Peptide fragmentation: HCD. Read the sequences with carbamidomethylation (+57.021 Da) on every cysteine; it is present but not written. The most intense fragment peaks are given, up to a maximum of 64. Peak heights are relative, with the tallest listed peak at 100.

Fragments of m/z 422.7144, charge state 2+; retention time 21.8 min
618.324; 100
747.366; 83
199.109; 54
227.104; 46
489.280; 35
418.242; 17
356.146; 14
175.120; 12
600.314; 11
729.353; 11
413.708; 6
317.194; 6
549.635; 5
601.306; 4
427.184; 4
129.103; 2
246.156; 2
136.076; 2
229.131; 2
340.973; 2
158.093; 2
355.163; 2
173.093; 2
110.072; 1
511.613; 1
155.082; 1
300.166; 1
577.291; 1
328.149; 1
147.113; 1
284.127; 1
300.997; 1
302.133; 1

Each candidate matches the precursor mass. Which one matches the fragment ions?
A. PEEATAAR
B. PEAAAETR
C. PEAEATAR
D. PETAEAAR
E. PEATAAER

Answer: A

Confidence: very strong, 99%
Identified fragments: 155.082 int(AT-H2O), 158.093 y1-NH3, 173.093 int(AT), 175.120 y1, 199.109 a2, 227.104 b2, 229.131 y2-NH3, 246.156 y2, 300.166 y3-NH3, 317.194 y3, 328.149 a3, 356.146 b3, 413.708 parent-H2O^2, 418.242 y4, 427.184 b4, 489.280 y5, 600.314 y6-H2O, 618.324 y6, 729.353 y7-H2O, 747.366 y7